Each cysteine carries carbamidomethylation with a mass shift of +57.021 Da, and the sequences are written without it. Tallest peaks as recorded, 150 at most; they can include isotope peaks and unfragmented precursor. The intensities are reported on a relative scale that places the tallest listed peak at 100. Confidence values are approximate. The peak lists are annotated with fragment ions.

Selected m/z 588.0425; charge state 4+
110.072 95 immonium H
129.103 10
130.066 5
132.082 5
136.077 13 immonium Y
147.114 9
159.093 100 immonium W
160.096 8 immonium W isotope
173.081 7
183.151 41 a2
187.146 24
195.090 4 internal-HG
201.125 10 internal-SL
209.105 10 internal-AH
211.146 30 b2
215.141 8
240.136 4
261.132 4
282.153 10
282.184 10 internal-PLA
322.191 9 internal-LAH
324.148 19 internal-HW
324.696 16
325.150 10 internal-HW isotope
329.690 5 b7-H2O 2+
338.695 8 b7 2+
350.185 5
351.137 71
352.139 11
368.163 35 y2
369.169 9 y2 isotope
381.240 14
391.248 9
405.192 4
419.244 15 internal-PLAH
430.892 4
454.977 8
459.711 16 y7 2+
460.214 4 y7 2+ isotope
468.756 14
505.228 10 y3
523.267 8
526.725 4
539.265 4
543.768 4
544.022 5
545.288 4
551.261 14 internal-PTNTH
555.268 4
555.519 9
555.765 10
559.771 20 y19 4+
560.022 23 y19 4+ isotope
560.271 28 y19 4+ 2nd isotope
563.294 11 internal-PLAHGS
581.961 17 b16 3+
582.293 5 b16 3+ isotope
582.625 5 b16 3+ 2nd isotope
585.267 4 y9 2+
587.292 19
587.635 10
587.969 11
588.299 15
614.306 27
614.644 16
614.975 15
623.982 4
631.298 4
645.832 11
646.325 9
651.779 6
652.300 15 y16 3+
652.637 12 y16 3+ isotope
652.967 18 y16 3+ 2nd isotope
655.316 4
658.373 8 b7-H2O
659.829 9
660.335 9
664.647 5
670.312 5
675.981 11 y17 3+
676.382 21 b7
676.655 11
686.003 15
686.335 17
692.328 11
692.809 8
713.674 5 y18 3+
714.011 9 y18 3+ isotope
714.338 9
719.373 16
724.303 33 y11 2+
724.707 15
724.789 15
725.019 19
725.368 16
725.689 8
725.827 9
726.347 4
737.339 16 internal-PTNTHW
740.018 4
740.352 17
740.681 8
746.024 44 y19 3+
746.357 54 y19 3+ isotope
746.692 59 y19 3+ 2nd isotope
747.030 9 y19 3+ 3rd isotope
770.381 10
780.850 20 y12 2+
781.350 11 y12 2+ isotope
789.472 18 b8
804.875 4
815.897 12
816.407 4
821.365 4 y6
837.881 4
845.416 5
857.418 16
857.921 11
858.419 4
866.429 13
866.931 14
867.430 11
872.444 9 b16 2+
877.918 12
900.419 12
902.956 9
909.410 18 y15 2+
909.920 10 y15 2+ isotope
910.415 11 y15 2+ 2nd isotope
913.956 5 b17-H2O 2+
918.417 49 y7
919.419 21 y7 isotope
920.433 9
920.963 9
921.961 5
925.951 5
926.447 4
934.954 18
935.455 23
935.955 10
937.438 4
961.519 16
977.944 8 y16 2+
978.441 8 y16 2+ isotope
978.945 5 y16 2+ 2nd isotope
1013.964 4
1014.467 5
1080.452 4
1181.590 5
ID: LPLAHGSLLMM(ox)NHPTNTHWY, probability 55% or LPLAHGSLLM(ox)MNHPTNTHWY, probability 45%
These differ only in where the modification sits.
Protein: DNA oxidative demethylase ALKBH2 (ALKBH2, Q6NS38); Protein's organism: Homo sapiens; Observed mass: 2348.141 Da

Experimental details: Sampled organism(s): Homo sapiens. MS2 fragmentation method: HCD.